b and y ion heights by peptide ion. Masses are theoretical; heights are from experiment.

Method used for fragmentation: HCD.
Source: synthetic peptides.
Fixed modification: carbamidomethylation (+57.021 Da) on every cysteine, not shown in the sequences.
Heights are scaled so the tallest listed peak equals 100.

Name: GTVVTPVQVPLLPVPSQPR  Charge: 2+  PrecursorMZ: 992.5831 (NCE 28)
(1103.66 100) (y10)
(780.44 41) (y7)
(1526.91 37) (y14)
(763.96 20) (y14++)
(584.32 20) (y5)
(881.51 18) (b9)
(458.26 18) (b5)
(1202.73 12) (y11)
(814.48 12) (y15++)
(1330.78 10) (y12)
(357.21 8) (b4)
(893.52 7) (y8)
(258.14 6) (b3)
(1627.95 6) (y15)
(782.44 3) (b8)
(1204.73 3) (b12)
(272.17 3) (y2)
(175.12 3) (y1)
(654.38 2) (b7)
(683.38 2) (y6)

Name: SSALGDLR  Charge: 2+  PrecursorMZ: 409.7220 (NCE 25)
(460.25 100) (y4)
(644.37 82) (y6)
(573.34 75) (y5)
(288.20 71) (y2)
(246.11 30) (b3)
(175.07 29) (b2)
(287.17 8) (y5++)
(731.40 7) (y7)
(403.23 5) (y3)
(359.19 4) (b4)
(175.12 4) (y1)
(322.69 3) (y6++)
(366.21 3) (y7++)

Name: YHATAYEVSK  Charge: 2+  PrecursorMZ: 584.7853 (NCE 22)
(301.13 100) (b2)
(868.44 70) (y8)
(503.25 55) (y9++)
(372.17 22) (b3)
(797.40 18) (y7)
(234.14 10) (y2)
(333.21 6) (y3)
(696.36 6) (y6)
(935.43 5) (b8)
(625.32 4) (y5)
(473.21 4) (b4)
(147.11 4) (y1)
(836.36 4) (b7)
(544.25 3) (b5)
(462.26 2) (y4)
(1022.46 2) (b9)
(707.31 1) (b6)
(1005.50 1) (y9)
(511.73 1) (b9++)
(468.22 1) (b8++)
(354.16 1) (b6++)
(418.68 1) (b7++)

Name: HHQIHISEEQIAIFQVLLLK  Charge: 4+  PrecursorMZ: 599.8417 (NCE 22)
(712.36 100) (b12++)
(620.30 82) (b10++)
(676.84 56) (b11++)
(860.56 50) (y7)
(475.24 37) (b12+++)
(768.90 35) (b13++)
(973.64 34) (y8)
(430.78 21) (y7++)
(713.49 18) (y6)
(413.87 15) (b10+++)
(1044.68 14) (y9)
(637.67 12) (b16+++)
(451.56 10) (b11+++)
(373.28 9) (y3)
(147.11 9) (y1)
(556.27 9) (b9++)
(487.33 9) (y8++)
(512.94 9) (b13+++)
(585.43 8) (y5)
(675.36 8) (b17+++)
(906.46 5) (b15++)
(842.43 5) (b14++)
(522.84 4) (y9++)
(260.20 3) (y2)